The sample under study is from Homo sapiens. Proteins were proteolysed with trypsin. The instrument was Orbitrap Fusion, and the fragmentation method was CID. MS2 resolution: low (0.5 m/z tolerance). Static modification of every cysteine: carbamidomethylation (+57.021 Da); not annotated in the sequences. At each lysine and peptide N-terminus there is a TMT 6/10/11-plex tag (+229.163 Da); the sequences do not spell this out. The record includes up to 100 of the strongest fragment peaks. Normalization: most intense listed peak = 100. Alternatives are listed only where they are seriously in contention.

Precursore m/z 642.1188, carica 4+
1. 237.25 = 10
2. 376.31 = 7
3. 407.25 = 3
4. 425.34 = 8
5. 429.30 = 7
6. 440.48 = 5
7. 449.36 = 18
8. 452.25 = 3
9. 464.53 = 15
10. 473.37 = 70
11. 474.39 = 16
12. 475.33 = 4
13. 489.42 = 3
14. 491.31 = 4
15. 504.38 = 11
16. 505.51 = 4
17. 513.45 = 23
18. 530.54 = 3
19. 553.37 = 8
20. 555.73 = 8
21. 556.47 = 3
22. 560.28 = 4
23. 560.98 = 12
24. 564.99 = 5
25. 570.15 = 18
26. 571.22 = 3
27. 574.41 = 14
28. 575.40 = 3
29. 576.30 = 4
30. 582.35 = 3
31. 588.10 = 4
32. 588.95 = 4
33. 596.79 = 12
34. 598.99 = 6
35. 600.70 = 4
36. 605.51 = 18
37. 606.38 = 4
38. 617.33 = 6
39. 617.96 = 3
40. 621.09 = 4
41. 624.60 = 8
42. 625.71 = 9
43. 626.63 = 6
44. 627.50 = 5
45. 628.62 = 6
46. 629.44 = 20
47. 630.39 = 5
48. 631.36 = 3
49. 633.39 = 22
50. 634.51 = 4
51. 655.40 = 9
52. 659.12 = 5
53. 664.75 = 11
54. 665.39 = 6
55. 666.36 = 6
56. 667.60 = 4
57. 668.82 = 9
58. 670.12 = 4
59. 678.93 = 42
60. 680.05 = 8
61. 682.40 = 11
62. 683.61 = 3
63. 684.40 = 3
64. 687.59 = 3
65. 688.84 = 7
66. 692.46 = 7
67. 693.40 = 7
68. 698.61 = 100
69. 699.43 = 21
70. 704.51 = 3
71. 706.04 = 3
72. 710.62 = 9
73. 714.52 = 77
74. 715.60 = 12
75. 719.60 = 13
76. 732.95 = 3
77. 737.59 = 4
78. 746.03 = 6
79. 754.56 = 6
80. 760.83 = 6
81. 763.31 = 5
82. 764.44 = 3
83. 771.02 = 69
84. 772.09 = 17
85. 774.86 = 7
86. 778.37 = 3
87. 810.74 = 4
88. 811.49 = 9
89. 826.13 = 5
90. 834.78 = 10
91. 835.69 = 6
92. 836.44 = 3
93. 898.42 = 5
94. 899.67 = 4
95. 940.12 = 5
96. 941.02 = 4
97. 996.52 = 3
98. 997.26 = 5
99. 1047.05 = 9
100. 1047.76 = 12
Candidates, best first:
- AQPGVSETEEVALQPLLTPK (0.99)
Error: -0.2 ppm
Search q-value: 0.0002
Protein: Palmitoyltransferase ZDHHC5 (ZDHHC5, Q9C0B5)
Location: 642-661
Organism: Homo sapiens
Residues the ladder does not order: A1-Q2, P3-V5, S6-E7, T8-E9, P15-L16
Fragment matches: b12 2+ = 714.52, y2 = 473.37, b13 2+ = 771.02, b11 2+ = 678.93, y7 2+ = 513.45, b10 2+ = 629.44, y8 2+ = 570.15, y9 2+ = 605.51, y6 2+ = 449.36, y2 iso1 = 474.39, y3 = 574.41, y11 2+ = 719.60, b5 = 682.40, y2 2+ = 237.25, y13 2+ or b14 2+ = 834.78, b18 2+ = 1047.05, y10 2+ = 655.40, y11-H2O 2+ = 710.62, y1 = 376.31, b2 = 429.30, b7 = 898.42, y3 iso1 = 575.40, y4 = 687.59